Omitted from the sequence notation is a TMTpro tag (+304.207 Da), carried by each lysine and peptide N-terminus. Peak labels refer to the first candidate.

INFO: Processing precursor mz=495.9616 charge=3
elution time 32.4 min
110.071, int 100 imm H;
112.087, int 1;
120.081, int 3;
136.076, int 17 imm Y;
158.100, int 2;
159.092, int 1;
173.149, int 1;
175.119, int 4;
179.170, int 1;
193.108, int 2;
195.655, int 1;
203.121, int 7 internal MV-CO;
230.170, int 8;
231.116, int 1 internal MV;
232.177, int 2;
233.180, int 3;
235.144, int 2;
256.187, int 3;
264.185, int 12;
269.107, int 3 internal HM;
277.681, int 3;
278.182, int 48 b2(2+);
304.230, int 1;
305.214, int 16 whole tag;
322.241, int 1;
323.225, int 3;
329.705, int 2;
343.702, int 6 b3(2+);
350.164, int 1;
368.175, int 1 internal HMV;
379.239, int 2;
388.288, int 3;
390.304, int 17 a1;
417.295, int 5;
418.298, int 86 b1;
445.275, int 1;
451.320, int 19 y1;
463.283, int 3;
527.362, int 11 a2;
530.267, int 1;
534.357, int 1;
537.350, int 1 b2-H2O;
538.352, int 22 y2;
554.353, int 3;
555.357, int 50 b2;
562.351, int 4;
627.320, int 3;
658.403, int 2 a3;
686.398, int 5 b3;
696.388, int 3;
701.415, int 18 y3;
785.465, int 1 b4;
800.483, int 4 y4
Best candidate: IHMVYSK
Posterior probability: 0.99
Modified residues: only the fixed ones; Formula: C56[13C]14H114N12[15N]4O16S; Precursor mass error: -2.7 ppm; Intensity explained: 83%; Bonds covered: 6 of 6; Species: Homo sapiens; Observed mass: 1484.863 Da

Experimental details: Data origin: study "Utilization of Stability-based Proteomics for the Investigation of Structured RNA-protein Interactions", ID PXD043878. Derived from Homo sapiens. Sample conditions: strain: LNCaP; material: nuclear lysate. Protein cleavage by trypsin. Mass spectrometer: Orbitrap Exploris 480. Fragmentation method: HCD.